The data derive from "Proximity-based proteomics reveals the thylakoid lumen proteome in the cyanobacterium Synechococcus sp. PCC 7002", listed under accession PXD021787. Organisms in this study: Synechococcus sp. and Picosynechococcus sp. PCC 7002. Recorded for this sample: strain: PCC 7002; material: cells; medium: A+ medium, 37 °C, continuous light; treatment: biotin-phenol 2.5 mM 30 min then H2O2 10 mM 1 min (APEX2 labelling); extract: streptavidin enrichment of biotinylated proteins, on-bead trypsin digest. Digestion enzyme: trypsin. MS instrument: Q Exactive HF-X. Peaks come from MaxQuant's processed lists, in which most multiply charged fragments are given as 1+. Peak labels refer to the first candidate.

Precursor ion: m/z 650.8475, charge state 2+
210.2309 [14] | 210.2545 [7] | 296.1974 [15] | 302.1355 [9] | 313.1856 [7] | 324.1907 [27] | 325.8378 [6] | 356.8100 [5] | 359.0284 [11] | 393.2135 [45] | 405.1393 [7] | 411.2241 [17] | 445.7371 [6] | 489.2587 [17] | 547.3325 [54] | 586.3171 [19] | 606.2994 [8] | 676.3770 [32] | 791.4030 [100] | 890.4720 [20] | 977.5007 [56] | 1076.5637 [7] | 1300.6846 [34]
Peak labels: 296.20 -> a3, 302.14 -> int SVD, 324.19 -> b3, 393.21 -> b4-H2O, 411.22 -> b4, 445.74 -> y7++, 489.26 -> y8++, 547.33 -> y4, 676.38 -> y5, 791.40 -> y6, 890.47 -> y7, 977.50 -> y8, 1076.56 -> y9, 1300.68 -> parent
Likeliest peptide: (-17.03)-QLVSVDEPFKR
Probability correct: 0.99
Mods: cyclisation to pyroglutamate on the N-terminus
Bonds covered: 6 of 10
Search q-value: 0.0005
Order not fixed by the main ion series: Q1-L2, P8-R11